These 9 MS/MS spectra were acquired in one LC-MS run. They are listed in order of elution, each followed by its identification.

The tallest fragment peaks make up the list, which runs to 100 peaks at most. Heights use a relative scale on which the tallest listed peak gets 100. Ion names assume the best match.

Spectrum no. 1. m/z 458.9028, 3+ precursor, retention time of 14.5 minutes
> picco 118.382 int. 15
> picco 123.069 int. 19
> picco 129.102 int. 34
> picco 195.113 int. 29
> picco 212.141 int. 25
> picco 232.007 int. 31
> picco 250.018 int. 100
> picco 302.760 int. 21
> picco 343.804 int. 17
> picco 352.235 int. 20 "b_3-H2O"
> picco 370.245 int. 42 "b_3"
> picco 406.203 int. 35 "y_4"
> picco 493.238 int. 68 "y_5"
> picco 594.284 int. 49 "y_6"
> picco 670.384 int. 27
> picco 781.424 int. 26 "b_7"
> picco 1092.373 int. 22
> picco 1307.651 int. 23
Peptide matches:
1. KLQPEGQTSGSSR (90%)
Modified residues: none | Elemental formula: C55H95N19O22 | Precursor mass error: -2.4 ppm | Neutral mass: 1373.687 Da

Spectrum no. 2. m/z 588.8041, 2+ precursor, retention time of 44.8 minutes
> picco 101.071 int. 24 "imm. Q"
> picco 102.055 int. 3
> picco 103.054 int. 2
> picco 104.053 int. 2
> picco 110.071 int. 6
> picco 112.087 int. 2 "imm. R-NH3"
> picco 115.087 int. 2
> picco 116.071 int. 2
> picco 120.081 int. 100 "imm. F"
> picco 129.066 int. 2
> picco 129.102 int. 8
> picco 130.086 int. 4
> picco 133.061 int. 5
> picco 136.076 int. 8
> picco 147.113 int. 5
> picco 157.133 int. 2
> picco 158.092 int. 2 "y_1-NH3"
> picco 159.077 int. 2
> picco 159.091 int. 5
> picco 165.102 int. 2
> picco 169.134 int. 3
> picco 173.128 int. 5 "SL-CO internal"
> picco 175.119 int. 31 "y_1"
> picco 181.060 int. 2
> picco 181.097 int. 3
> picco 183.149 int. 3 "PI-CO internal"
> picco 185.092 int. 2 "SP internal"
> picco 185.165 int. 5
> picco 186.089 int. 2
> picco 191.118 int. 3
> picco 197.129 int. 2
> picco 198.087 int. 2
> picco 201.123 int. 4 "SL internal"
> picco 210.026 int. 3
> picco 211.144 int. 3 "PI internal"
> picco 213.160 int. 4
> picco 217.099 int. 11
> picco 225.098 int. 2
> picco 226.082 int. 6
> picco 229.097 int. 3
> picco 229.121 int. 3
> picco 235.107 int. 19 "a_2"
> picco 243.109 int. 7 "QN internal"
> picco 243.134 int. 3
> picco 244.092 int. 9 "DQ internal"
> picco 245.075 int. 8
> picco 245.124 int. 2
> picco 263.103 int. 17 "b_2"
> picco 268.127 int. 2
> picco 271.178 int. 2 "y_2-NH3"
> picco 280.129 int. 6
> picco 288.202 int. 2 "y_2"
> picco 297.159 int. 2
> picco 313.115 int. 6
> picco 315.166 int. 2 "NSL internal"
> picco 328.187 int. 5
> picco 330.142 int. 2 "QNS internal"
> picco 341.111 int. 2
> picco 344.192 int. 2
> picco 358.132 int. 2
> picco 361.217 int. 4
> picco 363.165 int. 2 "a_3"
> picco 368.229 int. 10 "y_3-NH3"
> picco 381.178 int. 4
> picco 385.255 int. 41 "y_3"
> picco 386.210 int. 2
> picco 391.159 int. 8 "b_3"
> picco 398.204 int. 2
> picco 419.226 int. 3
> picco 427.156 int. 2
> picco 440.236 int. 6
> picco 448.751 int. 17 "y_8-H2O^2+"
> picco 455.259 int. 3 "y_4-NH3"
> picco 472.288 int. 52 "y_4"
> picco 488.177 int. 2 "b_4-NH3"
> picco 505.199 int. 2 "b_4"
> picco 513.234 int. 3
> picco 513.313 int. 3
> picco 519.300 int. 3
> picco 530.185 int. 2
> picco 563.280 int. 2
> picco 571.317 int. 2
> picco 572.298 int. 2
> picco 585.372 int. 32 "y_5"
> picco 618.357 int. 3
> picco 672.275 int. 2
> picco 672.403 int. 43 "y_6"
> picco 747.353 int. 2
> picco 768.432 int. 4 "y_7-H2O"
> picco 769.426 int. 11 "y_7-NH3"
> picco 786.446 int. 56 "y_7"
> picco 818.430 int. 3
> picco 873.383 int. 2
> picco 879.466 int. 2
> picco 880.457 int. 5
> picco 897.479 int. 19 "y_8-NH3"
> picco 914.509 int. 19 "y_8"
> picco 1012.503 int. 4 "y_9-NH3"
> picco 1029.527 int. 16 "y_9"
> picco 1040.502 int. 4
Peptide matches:
1. FDQNSLSPIR (99%)
Modified residues: none | Elemental formula: C51H81N15O17 | Precursor mass error: +0.1 ppm | Neutral mass: 1175.594 Da

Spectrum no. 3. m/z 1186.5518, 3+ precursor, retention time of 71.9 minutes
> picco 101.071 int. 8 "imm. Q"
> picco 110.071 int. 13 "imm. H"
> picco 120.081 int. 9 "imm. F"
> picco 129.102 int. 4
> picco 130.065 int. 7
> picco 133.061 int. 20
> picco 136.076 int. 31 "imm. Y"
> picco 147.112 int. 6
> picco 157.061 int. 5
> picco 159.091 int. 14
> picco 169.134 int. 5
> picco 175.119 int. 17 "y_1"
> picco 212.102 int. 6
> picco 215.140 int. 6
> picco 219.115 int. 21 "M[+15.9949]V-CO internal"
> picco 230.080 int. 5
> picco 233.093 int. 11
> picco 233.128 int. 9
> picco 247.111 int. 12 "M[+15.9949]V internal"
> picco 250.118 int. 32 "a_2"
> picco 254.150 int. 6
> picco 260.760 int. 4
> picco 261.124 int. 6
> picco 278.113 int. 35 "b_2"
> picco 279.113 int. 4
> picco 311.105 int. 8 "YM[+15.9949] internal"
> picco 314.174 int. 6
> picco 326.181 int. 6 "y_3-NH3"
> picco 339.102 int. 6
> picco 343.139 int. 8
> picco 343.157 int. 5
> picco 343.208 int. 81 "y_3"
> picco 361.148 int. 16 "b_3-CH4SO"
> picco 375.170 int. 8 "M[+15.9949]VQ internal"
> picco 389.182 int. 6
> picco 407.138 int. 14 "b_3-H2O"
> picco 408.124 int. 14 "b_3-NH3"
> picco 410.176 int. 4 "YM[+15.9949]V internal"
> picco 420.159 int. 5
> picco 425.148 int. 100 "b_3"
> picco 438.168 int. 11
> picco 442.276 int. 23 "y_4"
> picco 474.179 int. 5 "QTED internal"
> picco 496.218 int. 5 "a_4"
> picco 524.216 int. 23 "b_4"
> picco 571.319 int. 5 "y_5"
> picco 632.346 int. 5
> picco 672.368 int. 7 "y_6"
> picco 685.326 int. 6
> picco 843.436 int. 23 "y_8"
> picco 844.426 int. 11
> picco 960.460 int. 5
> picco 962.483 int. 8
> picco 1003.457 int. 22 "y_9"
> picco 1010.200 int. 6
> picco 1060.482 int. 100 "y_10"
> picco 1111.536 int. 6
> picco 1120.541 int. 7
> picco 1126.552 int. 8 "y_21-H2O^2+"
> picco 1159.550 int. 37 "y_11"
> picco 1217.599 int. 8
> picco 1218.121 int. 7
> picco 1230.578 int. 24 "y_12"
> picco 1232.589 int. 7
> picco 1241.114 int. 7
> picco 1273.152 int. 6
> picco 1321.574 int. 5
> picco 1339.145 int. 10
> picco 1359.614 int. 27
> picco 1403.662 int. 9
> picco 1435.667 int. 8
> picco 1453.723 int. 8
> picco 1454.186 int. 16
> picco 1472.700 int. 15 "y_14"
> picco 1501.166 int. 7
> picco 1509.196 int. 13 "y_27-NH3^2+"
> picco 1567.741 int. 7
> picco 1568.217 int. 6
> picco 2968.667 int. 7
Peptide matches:
1. NYM[+15.9949]VQTEDQYSFIHEALLEAVGC[+57.0215]GNTEVPAR (99%)
Modified residues: oxidation on M3 and carbamidomethylation on C23 | Elemental formula: C153H233N41O53S2 | Precursor mass error: +2.7 ppm | Neutral mass: 3556.634 Da

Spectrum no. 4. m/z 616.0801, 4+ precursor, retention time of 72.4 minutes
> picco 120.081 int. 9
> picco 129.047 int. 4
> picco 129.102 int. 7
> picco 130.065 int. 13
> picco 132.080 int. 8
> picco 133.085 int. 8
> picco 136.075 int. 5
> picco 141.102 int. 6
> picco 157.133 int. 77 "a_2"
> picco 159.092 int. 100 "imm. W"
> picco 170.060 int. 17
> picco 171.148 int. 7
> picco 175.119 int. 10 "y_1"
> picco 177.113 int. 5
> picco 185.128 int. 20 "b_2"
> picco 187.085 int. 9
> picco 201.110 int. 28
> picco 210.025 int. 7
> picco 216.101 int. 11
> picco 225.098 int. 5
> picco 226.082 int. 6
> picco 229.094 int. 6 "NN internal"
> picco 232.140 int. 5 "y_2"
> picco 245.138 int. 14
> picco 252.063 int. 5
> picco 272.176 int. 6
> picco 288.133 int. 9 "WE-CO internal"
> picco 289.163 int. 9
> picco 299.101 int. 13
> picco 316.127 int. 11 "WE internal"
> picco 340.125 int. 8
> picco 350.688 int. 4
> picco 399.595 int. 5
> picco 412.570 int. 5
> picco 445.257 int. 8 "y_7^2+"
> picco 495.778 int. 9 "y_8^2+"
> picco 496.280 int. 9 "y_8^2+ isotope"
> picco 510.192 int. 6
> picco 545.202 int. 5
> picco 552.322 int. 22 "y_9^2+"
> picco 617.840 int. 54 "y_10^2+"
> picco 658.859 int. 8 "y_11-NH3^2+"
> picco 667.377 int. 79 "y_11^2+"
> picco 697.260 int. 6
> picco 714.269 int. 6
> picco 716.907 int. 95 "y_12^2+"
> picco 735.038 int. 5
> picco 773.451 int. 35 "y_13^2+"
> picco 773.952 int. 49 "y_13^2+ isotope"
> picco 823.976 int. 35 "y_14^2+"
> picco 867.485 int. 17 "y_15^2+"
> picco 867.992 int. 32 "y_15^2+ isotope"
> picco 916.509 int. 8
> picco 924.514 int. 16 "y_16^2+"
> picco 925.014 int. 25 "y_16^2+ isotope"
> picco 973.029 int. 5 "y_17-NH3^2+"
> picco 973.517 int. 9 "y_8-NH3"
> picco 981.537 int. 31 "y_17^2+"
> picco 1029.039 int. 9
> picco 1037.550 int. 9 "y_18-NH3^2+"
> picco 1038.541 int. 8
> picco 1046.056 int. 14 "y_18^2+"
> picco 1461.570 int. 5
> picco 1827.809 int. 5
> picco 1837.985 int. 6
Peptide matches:
1. ALWENNSTIVVMLTKLREMGR (99%)
Modified residues: none | Elemental formula: C107H181N31O31S2 | Precursor mass error: -2.8 ppm | Neutral mass: 2460.291 Da

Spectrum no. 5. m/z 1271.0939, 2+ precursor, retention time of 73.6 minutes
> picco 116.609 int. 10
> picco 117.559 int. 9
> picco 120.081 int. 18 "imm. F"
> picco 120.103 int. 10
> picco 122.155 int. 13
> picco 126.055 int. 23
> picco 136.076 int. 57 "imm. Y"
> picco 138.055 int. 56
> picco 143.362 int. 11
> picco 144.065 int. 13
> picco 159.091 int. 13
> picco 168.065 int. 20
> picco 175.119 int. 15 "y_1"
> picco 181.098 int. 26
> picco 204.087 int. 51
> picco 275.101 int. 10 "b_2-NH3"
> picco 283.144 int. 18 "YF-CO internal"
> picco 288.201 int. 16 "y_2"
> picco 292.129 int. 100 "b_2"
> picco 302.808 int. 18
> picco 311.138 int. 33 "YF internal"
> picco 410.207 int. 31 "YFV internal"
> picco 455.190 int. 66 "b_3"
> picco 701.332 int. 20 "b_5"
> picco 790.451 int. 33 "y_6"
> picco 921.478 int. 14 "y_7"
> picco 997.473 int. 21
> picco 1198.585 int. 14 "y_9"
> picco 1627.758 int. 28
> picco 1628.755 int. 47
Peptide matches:
1. YQYFVVDPMAEYNMPEYILR (90%)
Modified residues: none | Elemental formula: C119H169N25O33S2 | Precursor mass error: -0.9 ppm | Protein match: Receptor-type tyrosine-protein phosphatase S (Q4JFL7) | Residues: 1352-1371 | Neutral mass: 2540.173 Da

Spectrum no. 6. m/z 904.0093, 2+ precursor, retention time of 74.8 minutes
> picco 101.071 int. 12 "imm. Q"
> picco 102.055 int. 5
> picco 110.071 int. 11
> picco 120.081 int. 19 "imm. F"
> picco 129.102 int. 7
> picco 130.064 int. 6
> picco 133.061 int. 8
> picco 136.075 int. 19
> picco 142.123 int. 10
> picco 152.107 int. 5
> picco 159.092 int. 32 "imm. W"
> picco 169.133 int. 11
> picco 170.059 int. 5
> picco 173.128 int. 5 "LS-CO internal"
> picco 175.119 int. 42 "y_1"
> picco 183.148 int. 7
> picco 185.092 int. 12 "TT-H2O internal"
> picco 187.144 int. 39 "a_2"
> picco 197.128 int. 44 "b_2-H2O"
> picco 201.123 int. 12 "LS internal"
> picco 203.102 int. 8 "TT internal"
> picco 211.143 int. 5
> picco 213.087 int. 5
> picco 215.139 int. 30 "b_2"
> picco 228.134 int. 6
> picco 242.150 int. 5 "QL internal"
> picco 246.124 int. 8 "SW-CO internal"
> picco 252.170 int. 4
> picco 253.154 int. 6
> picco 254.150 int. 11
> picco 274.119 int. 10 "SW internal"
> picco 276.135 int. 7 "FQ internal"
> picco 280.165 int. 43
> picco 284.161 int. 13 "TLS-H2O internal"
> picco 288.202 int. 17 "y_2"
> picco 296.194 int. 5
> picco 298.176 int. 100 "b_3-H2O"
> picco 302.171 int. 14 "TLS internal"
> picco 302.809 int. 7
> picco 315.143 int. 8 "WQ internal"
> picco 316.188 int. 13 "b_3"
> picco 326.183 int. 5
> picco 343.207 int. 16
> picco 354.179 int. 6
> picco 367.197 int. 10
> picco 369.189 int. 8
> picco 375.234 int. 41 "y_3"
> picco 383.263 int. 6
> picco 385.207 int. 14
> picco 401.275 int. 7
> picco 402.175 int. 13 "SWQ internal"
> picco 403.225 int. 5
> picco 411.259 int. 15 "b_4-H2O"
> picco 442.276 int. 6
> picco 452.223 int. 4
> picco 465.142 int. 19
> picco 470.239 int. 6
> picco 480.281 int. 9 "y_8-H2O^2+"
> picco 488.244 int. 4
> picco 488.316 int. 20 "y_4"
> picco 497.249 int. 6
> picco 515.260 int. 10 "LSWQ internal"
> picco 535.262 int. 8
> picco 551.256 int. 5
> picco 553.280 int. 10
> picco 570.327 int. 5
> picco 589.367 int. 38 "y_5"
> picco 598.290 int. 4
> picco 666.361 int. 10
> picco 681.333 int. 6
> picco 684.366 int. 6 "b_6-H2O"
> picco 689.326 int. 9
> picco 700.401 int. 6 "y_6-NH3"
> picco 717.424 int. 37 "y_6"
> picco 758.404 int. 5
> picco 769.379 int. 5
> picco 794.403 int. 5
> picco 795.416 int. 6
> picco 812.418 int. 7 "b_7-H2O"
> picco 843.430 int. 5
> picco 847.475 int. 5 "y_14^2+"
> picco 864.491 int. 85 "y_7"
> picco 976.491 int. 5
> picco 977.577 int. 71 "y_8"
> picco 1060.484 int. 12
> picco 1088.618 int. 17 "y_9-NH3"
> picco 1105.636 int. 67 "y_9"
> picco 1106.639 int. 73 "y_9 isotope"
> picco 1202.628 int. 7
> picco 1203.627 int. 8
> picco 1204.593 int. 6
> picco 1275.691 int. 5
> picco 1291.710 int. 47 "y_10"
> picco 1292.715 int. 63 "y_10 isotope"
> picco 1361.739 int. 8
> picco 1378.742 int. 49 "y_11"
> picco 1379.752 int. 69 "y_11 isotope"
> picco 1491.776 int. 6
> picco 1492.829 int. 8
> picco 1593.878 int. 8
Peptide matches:
1. LTTLSWQLFQTLSLR (99%)
Modified residues: none | Elemental formula: C84H135N21O23 | Precursor mass error: +0.0 ppm | Neutral mass: 1806.004 Da

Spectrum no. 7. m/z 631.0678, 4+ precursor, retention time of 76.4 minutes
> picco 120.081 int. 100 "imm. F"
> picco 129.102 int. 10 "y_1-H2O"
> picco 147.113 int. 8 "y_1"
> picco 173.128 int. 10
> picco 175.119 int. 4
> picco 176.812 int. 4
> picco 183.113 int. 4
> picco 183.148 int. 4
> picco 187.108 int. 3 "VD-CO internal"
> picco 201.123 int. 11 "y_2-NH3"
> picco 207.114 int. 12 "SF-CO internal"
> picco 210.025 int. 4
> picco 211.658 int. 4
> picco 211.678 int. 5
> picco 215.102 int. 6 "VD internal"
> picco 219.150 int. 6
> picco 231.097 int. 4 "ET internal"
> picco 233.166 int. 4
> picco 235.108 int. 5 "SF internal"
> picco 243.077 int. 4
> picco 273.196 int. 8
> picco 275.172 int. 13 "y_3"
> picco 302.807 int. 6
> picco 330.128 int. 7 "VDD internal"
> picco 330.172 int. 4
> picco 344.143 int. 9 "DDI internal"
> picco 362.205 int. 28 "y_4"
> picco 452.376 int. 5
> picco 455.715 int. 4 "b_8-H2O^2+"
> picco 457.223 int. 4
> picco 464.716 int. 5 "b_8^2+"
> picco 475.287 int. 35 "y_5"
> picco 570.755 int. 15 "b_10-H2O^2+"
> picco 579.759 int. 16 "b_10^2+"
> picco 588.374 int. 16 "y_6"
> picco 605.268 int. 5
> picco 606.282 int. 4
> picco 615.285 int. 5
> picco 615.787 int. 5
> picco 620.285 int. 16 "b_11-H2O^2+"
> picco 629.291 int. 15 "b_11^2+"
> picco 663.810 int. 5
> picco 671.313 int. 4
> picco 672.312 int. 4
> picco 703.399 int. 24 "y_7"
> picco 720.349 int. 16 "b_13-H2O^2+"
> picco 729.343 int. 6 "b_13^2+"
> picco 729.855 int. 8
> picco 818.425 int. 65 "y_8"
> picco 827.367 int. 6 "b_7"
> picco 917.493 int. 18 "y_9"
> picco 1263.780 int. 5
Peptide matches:
1. MDHSKVETETVLSFVDDIISGAK (99%)
Modified residues: none | Elemental formula: C109H177N27O39S | Precursor mass error: +0.1 ppm | Neutral mass: 2520.242 Da

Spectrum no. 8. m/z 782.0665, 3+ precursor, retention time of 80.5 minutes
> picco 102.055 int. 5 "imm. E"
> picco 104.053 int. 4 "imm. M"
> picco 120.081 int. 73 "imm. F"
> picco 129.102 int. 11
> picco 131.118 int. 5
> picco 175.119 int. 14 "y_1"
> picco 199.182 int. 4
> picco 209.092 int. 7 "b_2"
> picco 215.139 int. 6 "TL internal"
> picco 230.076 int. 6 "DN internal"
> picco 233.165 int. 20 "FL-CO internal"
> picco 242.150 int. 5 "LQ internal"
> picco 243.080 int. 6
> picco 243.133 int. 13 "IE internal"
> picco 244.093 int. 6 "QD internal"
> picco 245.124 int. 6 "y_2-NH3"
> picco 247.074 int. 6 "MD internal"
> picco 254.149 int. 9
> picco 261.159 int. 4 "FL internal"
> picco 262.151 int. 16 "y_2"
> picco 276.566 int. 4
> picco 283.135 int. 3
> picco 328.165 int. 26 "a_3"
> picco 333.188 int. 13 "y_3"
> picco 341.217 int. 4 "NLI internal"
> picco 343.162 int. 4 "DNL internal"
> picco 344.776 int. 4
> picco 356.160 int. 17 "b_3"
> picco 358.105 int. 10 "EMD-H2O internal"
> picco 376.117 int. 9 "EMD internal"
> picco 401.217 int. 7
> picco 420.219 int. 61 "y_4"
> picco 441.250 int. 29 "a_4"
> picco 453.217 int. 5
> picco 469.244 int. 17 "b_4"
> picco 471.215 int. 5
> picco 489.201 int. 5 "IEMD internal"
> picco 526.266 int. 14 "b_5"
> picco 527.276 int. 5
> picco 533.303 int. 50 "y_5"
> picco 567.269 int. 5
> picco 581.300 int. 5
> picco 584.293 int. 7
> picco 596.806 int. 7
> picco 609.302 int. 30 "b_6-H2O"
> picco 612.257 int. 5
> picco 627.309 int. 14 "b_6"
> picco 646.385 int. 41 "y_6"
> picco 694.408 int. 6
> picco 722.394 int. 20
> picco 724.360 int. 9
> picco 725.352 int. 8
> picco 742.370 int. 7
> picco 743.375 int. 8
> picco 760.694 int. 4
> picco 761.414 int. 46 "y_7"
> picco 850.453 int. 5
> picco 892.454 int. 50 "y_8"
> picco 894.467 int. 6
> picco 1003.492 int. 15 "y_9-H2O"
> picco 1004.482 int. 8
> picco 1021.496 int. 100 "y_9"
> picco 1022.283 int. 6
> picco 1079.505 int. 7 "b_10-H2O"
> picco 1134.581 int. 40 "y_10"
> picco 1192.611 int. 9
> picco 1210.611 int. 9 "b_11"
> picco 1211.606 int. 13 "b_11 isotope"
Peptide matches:
1. [-17.0265]-QPFLGTLQDNLIEMDILSASR (99%)
Modified residues: cyclisation to pyroglutamate on the N-terminus | Elemental formula: C103H166N26O34S | Precursor mass error: -0.2 ppm | Neutral mass: 2343.178 Da

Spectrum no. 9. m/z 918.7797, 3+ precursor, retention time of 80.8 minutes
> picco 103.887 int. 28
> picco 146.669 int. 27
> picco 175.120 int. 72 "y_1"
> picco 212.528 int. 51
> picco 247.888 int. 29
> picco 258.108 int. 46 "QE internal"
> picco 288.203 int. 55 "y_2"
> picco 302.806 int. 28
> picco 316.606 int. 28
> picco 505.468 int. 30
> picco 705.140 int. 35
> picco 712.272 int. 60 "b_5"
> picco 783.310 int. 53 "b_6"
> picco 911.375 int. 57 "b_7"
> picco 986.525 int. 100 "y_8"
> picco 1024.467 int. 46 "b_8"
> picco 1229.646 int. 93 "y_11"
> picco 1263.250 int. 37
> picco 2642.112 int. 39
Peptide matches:
1. YC[+57.0215]M[+15.9949]QLAQIQEMIGSVEEQLAQLR (90%)
Modified residues: carbamidomethylation on C2 and oxidation on M3 | Elemental formula: C116H192N32O39S3 | Precursor mass error: -0.5 ppm | Neutral mass: 2753.317 Da

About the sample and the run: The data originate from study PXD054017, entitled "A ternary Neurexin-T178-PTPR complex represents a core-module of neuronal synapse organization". The study's record names Mus musculus and Rattus norvegicus. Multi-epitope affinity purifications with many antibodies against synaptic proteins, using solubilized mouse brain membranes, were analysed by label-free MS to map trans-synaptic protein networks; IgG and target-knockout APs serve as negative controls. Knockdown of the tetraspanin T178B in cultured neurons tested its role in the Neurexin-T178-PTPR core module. Enzyme used for proteolysis: trypsin.